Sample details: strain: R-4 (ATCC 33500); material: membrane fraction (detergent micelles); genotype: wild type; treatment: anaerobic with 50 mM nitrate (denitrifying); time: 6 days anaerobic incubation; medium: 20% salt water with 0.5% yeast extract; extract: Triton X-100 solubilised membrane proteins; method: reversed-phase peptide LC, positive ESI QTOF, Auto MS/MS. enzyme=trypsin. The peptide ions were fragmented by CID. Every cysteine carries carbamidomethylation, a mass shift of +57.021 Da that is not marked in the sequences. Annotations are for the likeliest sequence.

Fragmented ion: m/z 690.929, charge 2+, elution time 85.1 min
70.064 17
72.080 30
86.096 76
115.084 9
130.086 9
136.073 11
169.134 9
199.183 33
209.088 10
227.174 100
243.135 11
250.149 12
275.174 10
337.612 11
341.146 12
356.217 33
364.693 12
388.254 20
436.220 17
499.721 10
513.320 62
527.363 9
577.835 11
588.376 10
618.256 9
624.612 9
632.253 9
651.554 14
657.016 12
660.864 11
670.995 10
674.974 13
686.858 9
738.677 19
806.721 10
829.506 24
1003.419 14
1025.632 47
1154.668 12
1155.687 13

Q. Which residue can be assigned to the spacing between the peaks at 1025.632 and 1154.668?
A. That is a gap of 129.036, so it matches glutamate (E) (residue mass 129.043).

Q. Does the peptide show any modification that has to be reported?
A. No, none.

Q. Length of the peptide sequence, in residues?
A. Residue count: 13.

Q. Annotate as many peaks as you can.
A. 70.064 [Imm-P], 72.080 [Imm-V], 86.096 [Imm-L/I], 130.086 [y1-NH3], 199.183 [a2], 227.174 [b2], 243.135 [int LE], 275.174 [y2], 356.217 [b3], 388.254 [y3], 513.320 [y10 2+], 577.835 [y11 2+], 588.376 [y5], 829.506 [y8], 1025.632 [y10], 1154.668 [y11]

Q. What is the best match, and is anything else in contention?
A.
1) ILEPVGALSIIQK 99%